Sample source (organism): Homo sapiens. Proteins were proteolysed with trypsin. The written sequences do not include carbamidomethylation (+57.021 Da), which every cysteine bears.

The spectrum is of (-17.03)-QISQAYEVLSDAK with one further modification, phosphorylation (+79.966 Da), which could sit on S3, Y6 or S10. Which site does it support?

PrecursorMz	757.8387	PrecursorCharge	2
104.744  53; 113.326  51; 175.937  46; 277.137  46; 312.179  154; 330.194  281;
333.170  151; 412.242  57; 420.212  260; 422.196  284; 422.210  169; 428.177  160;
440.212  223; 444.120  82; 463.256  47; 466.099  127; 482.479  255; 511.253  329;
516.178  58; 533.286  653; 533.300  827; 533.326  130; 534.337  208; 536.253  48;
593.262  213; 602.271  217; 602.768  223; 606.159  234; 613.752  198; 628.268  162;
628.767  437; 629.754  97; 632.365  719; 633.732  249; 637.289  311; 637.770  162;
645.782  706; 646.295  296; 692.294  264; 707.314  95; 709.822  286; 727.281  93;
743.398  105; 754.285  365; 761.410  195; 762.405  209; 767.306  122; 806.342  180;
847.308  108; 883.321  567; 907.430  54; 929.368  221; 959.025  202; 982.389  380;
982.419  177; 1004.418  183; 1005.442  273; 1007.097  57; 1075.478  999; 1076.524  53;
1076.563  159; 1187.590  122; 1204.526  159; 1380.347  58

The assignment to Y6 agrees with b4+ at 440.212, b5+ at 511.253 and y9+ at 1075.478, while the assignment to S3 does not. Supporting ion data: y5+ at 533.300, y6+ at 632.365 and b7+ at 883.321. Fit: Y6, not S10. (-17.03)-QISQAY(+79.97)EVLSDAK, with Y6 as the site.

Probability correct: 99%
Identified fragments: [(420.21, "y4+"), (533.30, "y5+"), (632.37, "y6+"), (761.41, "y7+"), (1004.42, "y8+"), (1075.48, "y9+"), (602.27, "y10++"), (645.78, "y11++"), (440.21, "b4+"), (511.25, "b5+"), (754.29, "b6+"), (883.32, "b7+"), (982.39, "b8+"), (743.40, "y7-H2O+"), (593.26, "y10-H2O++"), (422.21, "b4-H2O+"), (444.12, "AY(+79.97)E internal"), (602.77, "y10++ M+1")]